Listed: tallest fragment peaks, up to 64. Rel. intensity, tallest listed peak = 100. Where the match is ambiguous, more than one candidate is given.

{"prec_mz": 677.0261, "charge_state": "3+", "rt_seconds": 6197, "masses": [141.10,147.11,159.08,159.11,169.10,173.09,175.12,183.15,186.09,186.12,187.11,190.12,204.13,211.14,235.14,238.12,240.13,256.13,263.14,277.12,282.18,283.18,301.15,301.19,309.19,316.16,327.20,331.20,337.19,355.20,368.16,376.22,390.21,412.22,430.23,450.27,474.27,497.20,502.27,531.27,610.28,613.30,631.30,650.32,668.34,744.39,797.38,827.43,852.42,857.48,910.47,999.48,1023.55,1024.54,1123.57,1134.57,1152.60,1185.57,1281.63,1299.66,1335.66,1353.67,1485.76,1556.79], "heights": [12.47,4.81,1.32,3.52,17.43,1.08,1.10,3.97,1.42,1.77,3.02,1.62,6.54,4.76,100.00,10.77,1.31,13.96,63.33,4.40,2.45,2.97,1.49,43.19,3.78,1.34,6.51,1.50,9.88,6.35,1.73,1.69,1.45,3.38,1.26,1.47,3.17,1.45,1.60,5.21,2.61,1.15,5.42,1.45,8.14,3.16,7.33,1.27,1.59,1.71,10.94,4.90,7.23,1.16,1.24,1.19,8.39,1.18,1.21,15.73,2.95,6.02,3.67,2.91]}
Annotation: y1 +K = 147.11, y2 +G = 204.13, y3 +P = 301.19, y4 +E = 430.23, y5 +T = 531.27, y6 +H = 668.34, y7 +E = 797.38, y8 +L = 910.47, y9 +I = 1023.55, y10 +E = 1152.60, y11 +F = 1299.66, y13 +SV = 1485.76, y14 +A = 1556.79, y15^2 +P = 827.43, b2 +YV = 263.14, b3 +L = 376.22, y2-H2O = 186.12, y2-NH3 = 187.11, y3-H2O = 283.18, y4-H2O = 412.22, y10-H2O = 1134.57, a2 = 235.14, internal-PA-CO = 141.10, internal-AS = 159.08, internal-PA = 169.10, internal-LP-CO = 183.15, internal-LP = 211.14, internal-PAS-H2O = 238.12, internal-PAS = 256.13, internal-FE = 277.12, internal-LPA = 282.18, internal-PASV = 355.20, internal-EHT = 368.16, internal-FEI = 390.21, internal-EHTE = 497.20, internal-PASVF = 502.27, internal-PASVFE = 631.30
Proposed peptide: YVLPASVFEILEHTEPGK, probability 0.99
Modifications: none
Molecular formula: C95H145N21O28
Precursor error: -0.2 ppm
Intensity explained: 85%
Bond coverage: 15 of 17
Observed mass: 2028.056 Da

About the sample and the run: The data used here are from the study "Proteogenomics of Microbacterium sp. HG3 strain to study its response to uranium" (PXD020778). organism=Microbacterium sp. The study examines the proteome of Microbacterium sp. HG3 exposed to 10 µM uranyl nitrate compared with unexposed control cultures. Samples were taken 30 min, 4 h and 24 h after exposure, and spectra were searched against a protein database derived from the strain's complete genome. Sample conditions: strain: HG3. Peptides were produced with trypsin as the protease. MS/MS acquired on Q Exactive HF.